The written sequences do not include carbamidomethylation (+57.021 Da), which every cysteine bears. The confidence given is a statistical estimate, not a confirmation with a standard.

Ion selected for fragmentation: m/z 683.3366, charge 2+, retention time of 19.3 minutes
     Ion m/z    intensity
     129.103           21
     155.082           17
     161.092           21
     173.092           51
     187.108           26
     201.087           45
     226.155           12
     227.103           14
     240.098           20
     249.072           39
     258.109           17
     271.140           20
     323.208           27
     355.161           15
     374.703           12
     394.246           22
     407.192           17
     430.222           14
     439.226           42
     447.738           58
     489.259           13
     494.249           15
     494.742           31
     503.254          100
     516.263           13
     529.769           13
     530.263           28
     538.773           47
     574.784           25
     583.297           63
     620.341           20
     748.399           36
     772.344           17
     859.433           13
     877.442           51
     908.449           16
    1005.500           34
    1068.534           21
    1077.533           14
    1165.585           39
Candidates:
#1 AEPPKAPEQEQAA - fairly high
Calculated mass: 1364.6572 Da
Explained intensity: 37%
Bond coverage: 4 of 12
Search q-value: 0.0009
Peptide ends: one end was not made by the enzyme
Order not shown by the fragments: A1-E2, P4-A6, P7-Q11
Peak labels: 161.09 (y(2)), 173.09 (a(2)), 201.09 (b(2)), 271.14 (y(3)-18), 323.21 (internal-PPK), 355.16 (internal-PEQ), 394.25 (internal-PPKA), 530.26 (b(10)-18^2), 574.78 (y(11)-17^2), 583.30 (y(11)^2), 620.34 (internal-PPKAPE), 772.34 (y(7)), 1068.53 (y(10)), 1165.59 (y(11))

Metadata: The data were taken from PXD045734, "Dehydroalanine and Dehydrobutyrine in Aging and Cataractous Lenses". The sample was obtained from Homo sapiens. Sample details: material: lens fiber cells; extract: urea-insoluble fraction. Cleaved with trypsin. Mass spectrometer Q Exactive, fragmentation HCD.